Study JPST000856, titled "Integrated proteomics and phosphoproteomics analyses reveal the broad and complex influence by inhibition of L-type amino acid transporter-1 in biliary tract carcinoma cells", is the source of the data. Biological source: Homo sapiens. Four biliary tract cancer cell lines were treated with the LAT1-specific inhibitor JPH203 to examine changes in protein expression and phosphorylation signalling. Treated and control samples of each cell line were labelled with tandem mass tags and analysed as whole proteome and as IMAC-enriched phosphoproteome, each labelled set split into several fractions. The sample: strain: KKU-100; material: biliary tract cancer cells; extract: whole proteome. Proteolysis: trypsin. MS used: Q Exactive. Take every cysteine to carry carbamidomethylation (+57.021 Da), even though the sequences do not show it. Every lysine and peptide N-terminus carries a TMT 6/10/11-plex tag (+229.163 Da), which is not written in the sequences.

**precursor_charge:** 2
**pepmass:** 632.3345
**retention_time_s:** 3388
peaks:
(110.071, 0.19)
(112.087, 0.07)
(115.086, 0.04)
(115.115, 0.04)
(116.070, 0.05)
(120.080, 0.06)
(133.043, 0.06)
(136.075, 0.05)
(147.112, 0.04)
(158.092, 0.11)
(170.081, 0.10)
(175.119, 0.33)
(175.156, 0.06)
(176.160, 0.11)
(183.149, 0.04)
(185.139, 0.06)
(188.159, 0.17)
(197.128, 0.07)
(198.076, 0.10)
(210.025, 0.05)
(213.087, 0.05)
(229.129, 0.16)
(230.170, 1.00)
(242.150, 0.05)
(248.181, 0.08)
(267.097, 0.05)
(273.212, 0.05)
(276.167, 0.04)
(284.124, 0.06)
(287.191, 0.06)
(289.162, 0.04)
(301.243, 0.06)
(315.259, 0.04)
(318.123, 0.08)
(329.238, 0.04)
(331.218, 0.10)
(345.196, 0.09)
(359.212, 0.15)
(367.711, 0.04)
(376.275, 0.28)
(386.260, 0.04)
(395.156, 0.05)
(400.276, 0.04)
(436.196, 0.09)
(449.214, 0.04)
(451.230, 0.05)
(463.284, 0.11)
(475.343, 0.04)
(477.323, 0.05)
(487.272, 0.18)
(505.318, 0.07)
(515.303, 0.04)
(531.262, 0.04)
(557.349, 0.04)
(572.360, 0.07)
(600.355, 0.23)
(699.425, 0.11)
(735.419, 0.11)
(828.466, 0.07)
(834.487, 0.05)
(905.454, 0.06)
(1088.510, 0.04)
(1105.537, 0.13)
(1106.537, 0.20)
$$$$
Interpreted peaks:
  112.087 immonium R-NH3
  133.043 immonium C(cam)
  158.092 y_1-NH3+
  175.119 y_1+
  230.170 whole tag
  318.123 y_2-NH3+
  331.218 a_1+
  359.212 b_1+
  436.196 y_3+
  487.272 b_2+
  572.360 a_3+
  600.355 b_3+
  699.425 b_4+
  828.466 b_5+
  905.454 y_7+
ID: EQLVETCR (confidence 99%)
Formula: C49[13C]4H91N14[15N]O18S
Mass error: +4.2 ppm
Matched intensity: 43%
Bonds covered: 6 of 7
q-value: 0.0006
Source protein: Alpha-catulin (CTNNAL1, Q9UBT7)
Taxon: Homo sapiens
Order not shown by the fragments: T6-C7